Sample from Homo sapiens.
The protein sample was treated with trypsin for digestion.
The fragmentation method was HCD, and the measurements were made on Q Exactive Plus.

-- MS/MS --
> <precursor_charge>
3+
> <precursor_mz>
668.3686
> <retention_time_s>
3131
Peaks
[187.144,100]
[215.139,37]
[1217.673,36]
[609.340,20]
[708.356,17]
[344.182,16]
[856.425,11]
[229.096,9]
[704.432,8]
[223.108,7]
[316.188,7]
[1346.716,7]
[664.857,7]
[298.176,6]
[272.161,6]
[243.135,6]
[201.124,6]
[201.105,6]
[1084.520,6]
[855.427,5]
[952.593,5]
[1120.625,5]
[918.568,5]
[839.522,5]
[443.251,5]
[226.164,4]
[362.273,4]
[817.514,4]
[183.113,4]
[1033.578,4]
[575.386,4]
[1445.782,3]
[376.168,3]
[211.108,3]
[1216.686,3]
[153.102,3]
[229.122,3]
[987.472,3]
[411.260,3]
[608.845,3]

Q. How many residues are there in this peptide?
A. Peptide length = 18 residues.

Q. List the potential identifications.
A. TITLEVEPSDTIENVK[Label:13C(6)15N(2)]AK[Label:13C(6)15N(2)]
Reliability: near certain, 99%

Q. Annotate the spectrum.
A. [(187.14, "a2"), (215.14, "b2"), (1217.67, "y11"), (609.34, "y11^2"), (344.18, "internal-TLE"), (704.43, "y6"), (316.19, "b3"), (1346.72, "y12"), (664.86, "y12-H2O^2"), (298.18, "b3-H2O"), (243.14, "internal-LE"), (1120.63, "y10"), (918.57, "y8"), (443.25, "internal-TLEV"), (226.16, "y2"), (362.27, "y3"), (817.51, "y7"), (1033.58, "y9"), (575.39, "y5"), (1445.78, "y13"), (411.26, "b4-H2O")]

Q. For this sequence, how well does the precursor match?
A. Using the theoretical m/z of 668.3674, one obtains an error of +1.7 ppm.

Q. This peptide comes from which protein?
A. Ubiquitin-ribosomal protein eL40 fusion protein (UBA52, P62987), residues 12 to 29; it is shared, with other genes numbering 3.

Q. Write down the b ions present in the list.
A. b2 and b3.